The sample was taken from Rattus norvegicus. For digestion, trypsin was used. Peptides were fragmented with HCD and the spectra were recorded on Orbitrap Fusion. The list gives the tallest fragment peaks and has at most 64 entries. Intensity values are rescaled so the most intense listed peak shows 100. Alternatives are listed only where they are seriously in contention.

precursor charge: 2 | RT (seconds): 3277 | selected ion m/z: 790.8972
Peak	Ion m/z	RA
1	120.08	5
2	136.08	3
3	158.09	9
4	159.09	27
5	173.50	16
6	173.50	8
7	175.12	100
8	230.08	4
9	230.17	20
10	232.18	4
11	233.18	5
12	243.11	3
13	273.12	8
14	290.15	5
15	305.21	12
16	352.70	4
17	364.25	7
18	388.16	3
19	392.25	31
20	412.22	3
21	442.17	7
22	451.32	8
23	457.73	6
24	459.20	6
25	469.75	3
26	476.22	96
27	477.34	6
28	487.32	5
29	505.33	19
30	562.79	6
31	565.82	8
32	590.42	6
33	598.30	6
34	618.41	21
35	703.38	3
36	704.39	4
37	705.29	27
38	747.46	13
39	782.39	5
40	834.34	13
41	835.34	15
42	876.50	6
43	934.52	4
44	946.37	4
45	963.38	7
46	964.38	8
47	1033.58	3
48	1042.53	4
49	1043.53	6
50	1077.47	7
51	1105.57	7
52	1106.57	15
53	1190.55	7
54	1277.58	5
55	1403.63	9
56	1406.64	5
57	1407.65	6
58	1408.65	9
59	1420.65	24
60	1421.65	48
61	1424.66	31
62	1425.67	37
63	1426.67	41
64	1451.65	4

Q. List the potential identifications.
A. [TMTpro]-SLIEEGGDWDR
How sure: high
Runners-up: none close

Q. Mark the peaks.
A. 158.09 [y1-17] | 159.09 [W immonium] | 175.12 [y1] | 230.08 [int GGD] | 273.12 [y2-17] | 290.15 [y2] | 305.21 [tag ion] | 364.25 [a1] | 392.25 [b1] | 459.20 [y3-17] | 476.22 [y3] | 477.34 [a2] | 487.32 [b2-18] | 505.33 [b2] | 590.42 [a3] | 618.41 [b3] | 705.29 [y6] | 747.46 [b4] | 834.34 [y7] | 876.50 [b5] | 963.38 [y8] | 1105.57 [b8]